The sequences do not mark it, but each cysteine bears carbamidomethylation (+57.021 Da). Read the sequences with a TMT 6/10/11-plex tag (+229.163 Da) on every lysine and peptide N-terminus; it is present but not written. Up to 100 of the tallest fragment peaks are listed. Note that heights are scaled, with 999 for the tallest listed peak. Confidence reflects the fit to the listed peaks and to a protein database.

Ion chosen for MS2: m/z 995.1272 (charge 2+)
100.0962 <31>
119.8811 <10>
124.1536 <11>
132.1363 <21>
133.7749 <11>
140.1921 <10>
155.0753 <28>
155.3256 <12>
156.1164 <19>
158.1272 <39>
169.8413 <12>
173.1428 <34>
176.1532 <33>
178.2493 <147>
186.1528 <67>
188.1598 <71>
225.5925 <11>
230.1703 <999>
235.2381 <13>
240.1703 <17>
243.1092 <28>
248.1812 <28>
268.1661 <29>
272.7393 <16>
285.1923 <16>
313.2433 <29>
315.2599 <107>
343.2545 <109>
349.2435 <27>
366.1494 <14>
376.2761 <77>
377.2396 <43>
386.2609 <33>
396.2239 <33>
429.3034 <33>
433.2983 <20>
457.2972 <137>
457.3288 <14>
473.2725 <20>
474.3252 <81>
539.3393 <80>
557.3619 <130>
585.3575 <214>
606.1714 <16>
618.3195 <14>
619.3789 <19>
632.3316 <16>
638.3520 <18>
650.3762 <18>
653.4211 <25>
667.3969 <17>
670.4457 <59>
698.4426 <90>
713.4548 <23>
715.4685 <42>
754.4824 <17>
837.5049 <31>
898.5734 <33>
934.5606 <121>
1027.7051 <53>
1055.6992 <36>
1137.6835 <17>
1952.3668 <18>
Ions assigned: 376.2761 is y1 +K | 539.3393 is y2 +Y | 667.3969 is y3 +Q | 837.5049 is y5 +GL | 934.5606 is y6 +P | 343.2545 is b1 +L | 457.2972 is b2 +N | 585.3575 is b3 +Q | 698.4426 is b4 +L | 1055.6992 is b5 +K | 650.3762 is y3-NH3 | 653.4211 is b8-NH3++ | 315.2599 is a1 | 429.3034 is a2 | 557.3619 is a3 | 670.4457 is a4 | 1027.7051 is a5 | 268.1661 is internal PGL | 396.2239 is internal PGLQ | 713.4548 is internal NQLK | 230.1703 is cleaved tag
Possible sequences:
1. LNQLKPGLQYK, probability 99%
PTMs: only the fixed ones; Calculated monoisotopic mass: 1988.2391 Da; Mass error: +0.4 ppm; Backbone bonds with an ion: 9 of 10; Taxon: Homo sapiens; Residues whose order the peaks leave open: G7-L8

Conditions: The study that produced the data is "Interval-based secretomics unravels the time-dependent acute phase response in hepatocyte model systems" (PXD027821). The sample derives from Homo sapiens. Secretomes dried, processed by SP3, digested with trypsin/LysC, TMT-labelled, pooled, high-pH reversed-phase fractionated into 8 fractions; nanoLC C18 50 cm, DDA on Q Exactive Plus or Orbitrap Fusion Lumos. Sample details: material: secretome (cell culture supernatant). Proteolysis: trypsin.